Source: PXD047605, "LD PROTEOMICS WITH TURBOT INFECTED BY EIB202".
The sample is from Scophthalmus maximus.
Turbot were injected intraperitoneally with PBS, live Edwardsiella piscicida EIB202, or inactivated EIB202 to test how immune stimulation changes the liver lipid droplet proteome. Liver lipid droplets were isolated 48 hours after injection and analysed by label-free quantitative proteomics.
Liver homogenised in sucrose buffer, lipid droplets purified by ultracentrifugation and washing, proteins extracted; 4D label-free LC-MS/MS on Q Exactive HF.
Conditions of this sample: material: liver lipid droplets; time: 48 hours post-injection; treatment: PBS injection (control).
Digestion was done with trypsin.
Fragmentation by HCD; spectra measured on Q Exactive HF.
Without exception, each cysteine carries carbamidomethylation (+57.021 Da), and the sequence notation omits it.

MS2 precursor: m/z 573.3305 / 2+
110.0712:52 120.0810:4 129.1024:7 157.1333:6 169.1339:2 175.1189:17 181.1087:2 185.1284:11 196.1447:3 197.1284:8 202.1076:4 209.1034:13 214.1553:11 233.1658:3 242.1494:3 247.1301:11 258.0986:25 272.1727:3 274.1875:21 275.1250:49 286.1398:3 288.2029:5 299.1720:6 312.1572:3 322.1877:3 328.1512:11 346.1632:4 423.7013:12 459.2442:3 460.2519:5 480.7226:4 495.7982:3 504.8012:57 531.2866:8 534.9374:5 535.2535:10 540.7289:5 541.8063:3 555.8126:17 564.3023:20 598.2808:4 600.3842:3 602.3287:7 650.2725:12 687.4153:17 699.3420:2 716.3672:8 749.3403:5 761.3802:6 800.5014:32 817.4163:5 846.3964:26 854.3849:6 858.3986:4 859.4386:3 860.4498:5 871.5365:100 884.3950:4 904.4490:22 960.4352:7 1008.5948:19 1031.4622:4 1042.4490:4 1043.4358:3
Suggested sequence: HHAISAQLLR
Confidence: secure, 99%
PTMs: none
Molecular formula: C50H84N18O13
Precursor mass error: -0.1 ppm
Explained intensity: 58%
Backbone bonds with an ion: 7 of 9
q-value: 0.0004
Peaks accounted for: 175.12: y1 +R, 288.20: y2 +L, 600.38: y5 +AQL, 687.42: y6 +S, 800.50: y7 +I, 871.54: y8 +A, 1008.59: y9 +H, 504.80: y9^2, 275.13: b2 +HH, 346.16: b3 +A, 459.24: b4 +I, 495.80: y9-18^2, 328.15: b3-18, 247.13: a2, 157.13: AI-28 internal, 181.11: HA-28 internal, 185.13: AI internal, 209.10: HA internal, 214.16: QL-28 internal, 242.15: QL internal, 322.19: HAI internal, 110.07: immonium H